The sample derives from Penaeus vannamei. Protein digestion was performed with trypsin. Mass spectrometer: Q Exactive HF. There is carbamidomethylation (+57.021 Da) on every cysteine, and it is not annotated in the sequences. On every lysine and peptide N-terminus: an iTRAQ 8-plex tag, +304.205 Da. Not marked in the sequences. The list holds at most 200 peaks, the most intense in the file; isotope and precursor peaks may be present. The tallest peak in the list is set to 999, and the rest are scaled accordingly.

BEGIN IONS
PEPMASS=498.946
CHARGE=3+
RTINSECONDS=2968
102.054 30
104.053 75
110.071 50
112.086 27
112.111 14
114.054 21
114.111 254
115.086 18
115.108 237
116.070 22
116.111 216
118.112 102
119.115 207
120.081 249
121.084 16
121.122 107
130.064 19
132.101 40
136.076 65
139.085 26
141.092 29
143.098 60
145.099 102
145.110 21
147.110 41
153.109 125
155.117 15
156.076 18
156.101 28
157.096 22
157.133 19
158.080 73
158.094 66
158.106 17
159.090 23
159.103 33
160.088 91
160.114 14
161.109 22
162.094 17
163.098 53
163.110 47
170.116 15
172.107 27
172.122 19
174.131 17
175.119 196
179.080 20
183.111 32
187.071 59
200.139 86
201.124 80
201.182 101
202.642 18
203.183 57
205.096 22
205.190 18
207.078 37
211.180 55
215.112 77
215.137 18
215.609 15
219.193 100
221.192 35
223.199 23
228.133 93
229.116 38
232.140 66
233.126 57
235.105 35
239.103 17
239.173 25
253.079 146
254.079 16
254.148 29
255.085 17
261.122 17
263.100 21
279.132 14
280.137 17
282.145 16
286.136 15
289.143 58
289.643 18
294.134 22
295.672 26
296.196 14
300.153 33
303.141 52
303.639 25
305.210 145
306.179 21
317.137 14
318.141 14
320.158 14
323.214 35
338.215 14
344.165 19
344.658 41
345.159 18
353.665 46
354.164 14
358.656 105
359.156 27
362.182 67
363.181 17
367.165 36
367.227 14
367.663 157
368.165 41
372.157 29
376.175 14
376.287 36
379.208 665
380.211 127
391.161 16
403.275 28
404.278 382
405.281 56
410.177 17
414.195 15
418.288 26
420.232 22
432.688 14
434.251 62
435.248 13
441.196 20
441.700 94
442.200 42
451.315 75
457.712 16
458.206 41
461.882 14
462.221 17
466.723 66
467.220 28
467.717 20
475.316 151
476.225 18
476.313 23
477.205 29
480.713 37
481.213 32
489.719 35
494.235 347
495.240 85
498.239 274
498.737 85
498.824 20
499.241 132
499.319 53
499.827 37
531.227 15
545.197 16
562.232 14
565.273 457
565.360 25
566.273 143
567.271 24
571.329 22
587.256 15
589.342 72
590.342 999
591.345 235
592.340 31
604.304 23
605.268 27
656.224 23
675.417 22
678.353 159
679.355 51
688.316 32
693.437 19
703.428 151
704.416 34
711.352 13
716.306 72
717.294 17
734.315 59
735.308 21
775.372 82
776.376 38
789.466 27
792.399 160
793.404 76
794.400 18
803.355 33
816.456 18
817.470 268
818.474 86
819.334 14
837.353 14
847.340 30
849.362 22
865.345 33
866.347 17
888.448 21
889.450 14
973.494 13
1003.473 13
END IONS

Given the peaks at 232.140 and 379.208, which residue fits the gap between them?
The gap equals 147.068 and corresponds to phenylalanine (F), which has a residue mass of 147.068.

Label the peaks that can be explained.
175.119 -> y1, 232.140 -> y2, 379.208 -> y3, 494.235 -> y4, 565.273 -> y5, 678.353 -> y6, 792.399 -> y7, 404.278 -> b1, 475.316 -> b2, 590.342 -> b3, 703.428 -> b4, 817.470 -> b5, 158.094 -> y1-NH3, 215.112 -> y2-NH3, 362.182 -> y3-NH3, 476.225 -> y4-H2O, 477.205 -> y4-NH3, 775.372 -> y7-NH3, 888.448 -> y8-NH3, 1003.473 -> y9-NH3, 376.287 -> a1, 187.071 -> AD internal, 200.139 -> IN-CO internal, 201.124 -> DI-CO internal, 205.096 -> FG internal, 228.133 -> IN internal, 229.116 -> DI internal, 235.105 -> DF-CO internal, 263.100 -> DF internal, 300.153 -> ADI internal, 391.161 -> ADFG internal, 414.195 -> ADIN internal, 112.086 -> imm(R-NH3), 305.210 -> cleaved tag, 114.111 -> reporter, 115.108 -> reporter, 116.111 -> reporter, 118.112 -> reporter, 119.115 -> reporter, 121.122 -> reporter, 363.181 -> y3-NH3 iso1, 380.211 -> y3 iso1, 405.281 -> b1 iso1, 495.240 -> y4 iso1, 566.273 -> y5 iso1, 567.271 -> y5 iso2, 591.345 -> b3 iso1, 679.355 -> y6 iso1, 776.376 -> y7-NH3 iso1, 793.404 -> y7 iso1, 818.474 -> b5 iso1, 889.450 -> y8-NH3 iso1

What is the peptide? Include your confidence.
VADINLADFGR - confident, 99%

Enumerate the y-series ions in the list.
y1, y2, y3, y4, y5, y6 and y7.